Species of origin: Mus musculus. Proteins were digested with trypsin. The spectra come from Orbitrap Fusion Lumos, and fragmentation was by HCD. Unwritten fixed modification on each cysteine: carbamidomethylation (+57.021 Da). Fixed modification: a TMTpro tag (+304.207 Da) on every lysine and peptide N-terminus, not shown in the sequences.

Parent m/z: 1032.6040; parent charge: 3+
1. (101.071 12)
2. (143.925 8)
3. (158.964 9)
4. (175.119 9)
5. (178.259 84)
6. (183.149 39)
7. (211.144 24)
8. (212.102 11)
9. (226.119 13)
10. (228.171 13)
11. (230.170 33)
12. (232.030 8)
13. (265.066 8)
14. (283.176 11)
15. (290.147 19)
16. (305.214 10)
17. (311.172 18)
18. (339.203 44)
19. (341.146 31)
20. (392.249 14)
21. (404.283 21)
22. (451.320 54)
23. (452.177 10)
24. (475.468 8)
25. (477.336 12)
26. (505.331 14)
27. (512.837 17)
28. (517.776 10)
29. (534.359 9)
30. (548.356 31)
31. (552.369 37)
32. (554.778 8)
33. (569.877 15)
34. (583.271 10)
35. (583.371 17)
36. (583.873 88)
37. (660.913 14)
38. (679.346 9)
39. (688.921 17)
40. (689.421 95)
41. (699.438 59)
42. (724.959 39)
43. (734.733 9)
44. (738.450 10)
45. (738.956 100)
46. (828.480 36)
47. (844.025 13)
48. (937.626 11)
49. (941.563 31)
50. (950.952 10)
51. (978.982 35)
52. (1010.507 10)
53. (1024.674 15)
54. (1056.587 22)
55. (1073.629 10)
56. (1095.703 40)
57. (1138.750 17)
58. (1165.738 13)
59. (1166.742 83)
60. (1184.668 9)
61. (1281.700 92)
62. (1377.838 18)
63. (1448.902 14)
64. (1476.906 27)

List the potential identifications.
{"VKTSAAPGGVPLQPQDLEFTK": "confident, 99%"}

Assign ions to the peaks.
101.071: imm. Q
183.149: int(PL-CO)
211.144: int(PL)
212.102: int(PGG)
226.119: int(QP)
305.214: whole tag
311.172: int(PGGV)
339.203: int(PLQ)
341.146: int(PQD)
404.283: b1
451.320: y1
512.837: b4 2+
534.359: y2-H2O
548.356: b5 2+
552.369: y2
583.271: int(PQDLE)
583.873: b6 2+
660.913: b8 2+
679.346: int(PLQPQD)
689.421: b9 2+
699.438: y3
738.956: b10 2+
828.480: y4
844.025: b12 2+
937.626: b3
941.563: y5
1024.674: b4
1056.587: y6
1095.703: b5
1138.750: a6
1166.742: b6
1281.700: y8
1377.838: b9
1448.902: a10
1476.906: b10

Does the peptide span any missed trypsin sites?
Cleavage was missed after K2, for a total of 1.

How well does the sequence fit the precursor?
Theory gives m/z 1032.6022; the error is then +1.7 ppm.

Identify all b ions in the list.
b1, b3, b4, b5, b6, b8, b9, b10 and b12.